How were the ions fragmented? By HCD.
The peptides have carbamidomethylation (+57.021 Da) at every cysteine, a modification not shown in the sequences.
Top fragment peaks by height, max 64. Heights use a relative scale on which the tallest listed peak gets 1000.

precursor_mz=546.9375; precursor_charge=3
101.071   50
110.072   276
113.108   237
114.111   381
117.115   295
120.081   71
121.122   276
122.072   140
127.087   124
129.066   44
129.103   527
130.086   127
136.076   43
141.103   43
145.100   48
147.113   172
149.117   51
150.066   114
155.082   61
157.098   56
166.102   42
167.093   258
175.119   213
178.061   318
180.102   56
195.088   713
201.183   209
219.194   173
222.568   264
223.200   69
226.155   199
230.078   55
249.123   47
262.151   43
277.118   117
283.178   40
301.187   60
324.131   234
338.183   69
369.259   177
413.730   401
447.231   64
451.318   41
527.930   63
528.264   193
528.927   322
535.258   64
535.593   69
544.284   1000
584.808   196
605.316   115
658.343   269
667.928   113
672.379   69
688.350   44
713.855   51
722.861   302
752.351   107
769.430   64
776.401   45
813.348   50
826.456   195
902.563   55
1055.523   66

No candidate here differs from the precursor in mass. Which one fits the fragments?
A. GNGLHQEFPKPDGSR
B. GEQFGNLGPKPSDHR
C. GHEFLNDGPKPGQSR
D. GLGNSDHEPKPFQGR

C: GHEFLNDGPKPGQSR. b and y ion matches: 2 for A, 2 for B, 16 for C and 1 for D.

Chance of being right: 0.99
Fragment annotation: [(101.071, "imm(Q)"), (110.072, "imm(H)"), (120.081, "imm(F)"), (127.087, "internal GP-CO"), (155.082, "internal GP"), (167.093, "a2"), (175.119, "y1"), (195.088, "b2"), (226.155, "internal PK"), (230.078, "internal ND"), (249.123, "internal EF-CO"), (262.151, "y2"), (277.118, "internal EF"), (283.178, "internal GPK"), (324.131, "b3"), (413.730, "y8++"), (447.231, "y4"), (527.930, "y14+++"), (528.264, "y10++"), (544.284, "y5"), (584.808, "y11++"), (658.343, "y12++"), (672.379, "y6"), (713.855, "y13-H2O++"), (722.861, "y13++"), (769.430, "y7"), (813.348, "b7"), (826.456, "y8"), (1055.523, "y10")]